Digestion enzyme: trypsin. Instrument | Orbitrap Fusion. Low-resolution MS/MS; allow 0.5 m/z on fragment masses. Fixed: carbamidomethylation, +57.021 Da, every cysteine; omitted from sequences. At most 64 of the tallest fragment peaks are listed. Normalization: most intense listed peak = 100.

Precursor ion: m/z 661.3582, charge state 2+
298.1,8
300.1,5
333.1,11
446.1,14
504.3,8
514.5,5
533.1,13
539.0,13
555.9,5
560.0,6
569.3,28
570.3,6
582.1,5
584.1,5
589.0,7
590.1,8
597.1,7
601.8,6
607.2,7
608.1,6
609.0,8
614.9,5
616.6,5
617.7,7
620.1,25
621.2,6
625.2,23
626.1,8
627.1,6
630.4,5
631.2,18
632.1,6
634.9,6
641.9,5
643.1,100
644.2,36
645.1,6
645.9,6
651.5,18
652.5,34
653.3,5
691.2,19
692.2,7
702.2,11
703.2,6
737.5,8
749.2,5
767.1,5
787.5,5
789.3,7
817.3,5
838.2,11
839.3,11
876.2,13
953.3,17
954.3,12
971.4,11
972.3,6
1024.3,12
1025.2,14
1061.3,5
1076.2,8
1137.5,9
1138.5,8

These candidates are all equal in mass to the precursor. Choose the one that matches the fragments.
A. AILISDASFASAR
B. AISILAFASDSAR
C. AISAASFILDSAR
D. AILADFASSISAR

D, which is AILADFASSISAR.

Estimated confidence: almost certain
Fragment annotation: b3 (298.1), y3 (333.1), y4 (446.1), y5 (533.1), y11++ (569.3), y6 (620.1), y6 isotope (621.2), b6 (631.2), b6 isotope (632.1), p-H2O++ (652.5), y7 (691.2), y7 isotope (692.2), b7 (702.2), b7 isotope (703.2), b8 (789.3), y8 (838.2), b9 (876.2), y9 (953.3), y9 isotope (954.3), b10-H2O (971.4), b10-H2O isotope (972.3), y10 (1024.3), y11 (1137.5), y11 isotope (1138.5)